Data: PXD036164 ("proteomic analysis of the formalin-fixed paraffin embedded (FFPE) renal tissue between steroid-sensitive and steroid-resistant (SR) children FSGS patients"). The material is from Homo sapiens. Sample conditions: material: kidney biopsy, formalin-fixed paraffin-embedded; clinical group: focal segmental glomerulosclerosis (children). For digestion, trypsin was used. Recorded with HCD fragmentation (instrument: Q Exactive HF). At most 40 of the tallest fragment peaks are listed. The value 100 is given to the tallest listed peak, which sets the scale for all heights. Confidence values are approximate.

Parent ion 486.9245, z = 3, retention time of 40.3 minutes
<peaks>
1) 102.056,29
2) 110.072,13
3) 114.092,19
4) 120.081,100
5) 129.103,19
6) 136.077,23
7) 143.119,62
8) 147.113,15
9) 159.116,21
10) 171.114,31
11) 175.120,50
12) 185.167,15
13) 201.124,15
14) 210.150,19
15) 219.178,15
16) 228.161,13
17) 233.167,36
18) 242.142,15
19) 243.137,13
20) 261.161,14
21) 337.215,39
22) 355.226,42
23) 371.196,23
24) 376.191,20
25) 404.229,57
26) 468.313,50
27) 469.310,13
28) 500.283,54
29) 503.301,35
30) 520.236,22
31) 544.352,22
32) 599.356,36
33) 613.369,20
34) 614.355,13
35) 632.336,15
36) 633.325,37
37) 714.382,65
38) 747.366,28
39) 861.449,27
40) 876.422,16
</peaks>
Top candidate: GLEAIVEDEVTQR (very strong, 99%)
Share of listed intensity explained: 30%
Cleavages seen: 8 of 12
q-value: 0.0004
Species: Homo sapiens
Residues whose order the peaks leave open: G1-L2, E3-A4, I5-V6, T11-Q12
Identified fragments:
102.056: imm(E)
143.119: a2+
171.114: b2+
175.120: y1+
371.196: b4+
404.229: y3+
503.301: y4+
632.336: y5+
747.366: y6+
876.422: y7+